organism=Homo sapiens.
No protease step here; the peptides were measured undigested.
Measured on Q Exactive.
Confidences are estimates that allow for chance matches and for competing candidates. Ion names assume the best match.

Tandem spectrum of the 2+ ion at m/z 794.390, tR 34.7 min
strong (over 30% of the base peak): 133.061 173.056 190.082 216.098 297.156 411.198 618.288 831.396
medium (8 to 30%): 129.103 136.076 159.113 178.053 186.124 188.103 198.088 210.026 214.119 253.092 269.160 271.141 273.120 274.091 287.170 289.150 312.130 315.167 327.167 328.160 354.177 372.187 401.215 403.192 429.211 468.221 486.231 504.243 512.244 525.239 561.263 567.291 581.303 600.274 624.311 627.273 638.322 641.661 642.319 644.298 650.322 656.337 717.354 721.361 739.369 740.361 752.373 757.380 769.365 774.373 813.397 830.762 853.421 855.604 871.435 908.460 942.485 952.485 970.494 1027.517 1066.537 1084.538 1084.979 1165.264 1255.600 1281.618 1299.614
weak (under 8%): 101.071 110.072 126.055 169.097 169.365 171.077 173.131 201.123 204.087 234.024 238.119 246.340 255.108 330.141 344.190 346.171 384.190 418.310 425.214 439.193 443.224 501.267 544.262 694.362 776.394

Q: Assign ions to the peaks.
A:
mz,ion
133.06,y1+
190.08,y2+
289.15,y3+
346.17,y4+
403.19,y5+
504.24,y6+
561.26,y7+
618.29,y8+
717.35,y9+
774.37,y10+
831.40,y11+
216.10,b2+
315.17,b3+
372.19,b4+
429.21,b5+
644.30,b8+
757.38,b9+
871.44,b11+
970.49,b12+
1027.52,b13+
1084.54,b14+
1299.61,b17+
173.06,y2-NH3+
271.14,y3-H2O+
328.16,y4-H2O+
486.23,y6-H2O+
600.27,y8-H2O+
1255.60,y17-H2O+
198.09,b2-H2O+
297.16,b3-H2O+
354.18,b4-H2O+
411.20,b5-H2O+
512.24,b6-H2O+
627.27,b8-NH3+
739.37,b9-H2O+
740.36,b9-NH3+
853.42,b11-H2O+
952.49,b12-H2O+
1066.54,b14-H2O+
1281.62,b17-H2O+
188.10,a2+
287.17,a3+
401.22,a5+
201.12,int. TV
214.12,int. VGG
273.12,int. GGTG

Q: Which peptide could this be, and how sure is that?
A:
- NTVGGTGGIGGVGGTGGVGN (confidence 99%)

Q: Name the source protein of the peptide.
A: Multimerin-1 (MMRN1, Q13201), residues 157 to 176.

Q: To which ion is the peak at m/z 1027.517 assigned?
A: The peak at m/z 1027.517 is assigned to b13+, which represents the first 13 residues (NTVGGTGGIGGVG), charge 1+.

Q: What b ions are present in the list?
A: b2, b3, b4, b5, b8, b9, b11, b12, b13, b14 and b17.

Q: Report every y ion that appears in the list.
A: y1, y2, y3, y4, y5, y6, y7, y8, y9, y10 and y11.